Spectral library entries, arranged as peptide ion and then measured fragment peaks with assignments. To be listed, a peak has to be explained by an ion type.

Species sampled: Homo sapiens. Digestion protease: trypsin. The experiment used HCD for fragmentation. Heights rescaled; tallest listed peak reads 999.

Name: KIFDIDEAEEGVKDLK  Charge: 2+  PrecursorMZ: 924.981
{120.08, 118} <Imm-F>,{129.10, 999} <y1-H2O>
{130.09, 80} <y1-NH3>,{147.11, 161} <y1>
{224.18, 51} <b2-H2O>,{242.19, 77} <b2>
{260.20, 323} <y2>,{263.10, 65} <int FD>
{357.22, 52} <y3-H2O>,{371.24, 85} <b3-H2O>
{375.22, 200} <y3>,{376.19, 92} <int IFD>
{389.26, 67} <b3>,{486.27, 55} <b4-H2O>
{503.32, 203} <y4>,{504.28, 192} <b4>
{589.37, 104} <a5>,{617.37, 131} <b5>
{659.41, 173} <y6>,{732.40, 177} <b6>
{788.46, 138} <y7>,{795.39, 288} <b14^2>
{804.40, 233} <y14^2>,{851.93, 119} <b15^2>
{852.43, 138} <y15-NH3^2>,{860.94, 77} <y15^2>
{861.44, 152} <b7>,{915.98, 144} <prec-H2O^2>
{916.48, 200} <prec-NH3^2>,{932.47, 69} <b8>
{988.53, 203} <y9>,{1061.51, 65} <b9>
{1099.57, 55} <y10-H2O>,{1117.57, 224} <y10>
{1190.57, 63} <b10>,{1232.60, 308} <y11>
{1345.69, 184} <y12>,{1346.66, 226} <b12>
{1460.71, 184} <y13>,{1589.78, 105} <b14>
{1607.78, 185} <y14>
ID confidence: 0.99

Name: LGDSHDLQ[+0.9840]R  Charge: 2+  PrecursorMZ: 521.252
{143.12, 114} <a2>,{158.09, 87} <y1-NH3>
{171.11, 179} <b2>,{173.06, 74} <int GD>
{175.12, 599} <y1>,{197.10, 60} <int SH-CO>
{225.10, 197} <int SH>,{253.09, 104} <int HD>
{258.15, 70} <a3>,{260.09, 49} <int GDS>
{286.14, 165} <b3>,{304.16, 139} <y2>
{335.17, 472} <y5^2>,{340.13, 101} <int DSH>
{378.69, 419} <y6^2>,{397.15, 54} <int GDSH>
{417.25, 613} <y3>,{427.19, 48} <y7-H2O^2>
{436.20, 157} <y7^2>,{455.15, 55} <int DSHD>
{455.70, 160} <y8-H2O^2>,{464.71, 572} <y8^2>
{515.25, 45} <y4-NH3>,{532.27, 999} <y4>
{625.26, 124} <b6>,{669.33, 418} <y5>
{738.36, 45} <y6-H2O>,{756.36, 480} <y6>
{871.39, 256} <y7>,{910.40, 61} <y8-H2O>
{911.39, 52} <y8-NH3>,{928.41, 588} <y8>
ID confidence: 0.99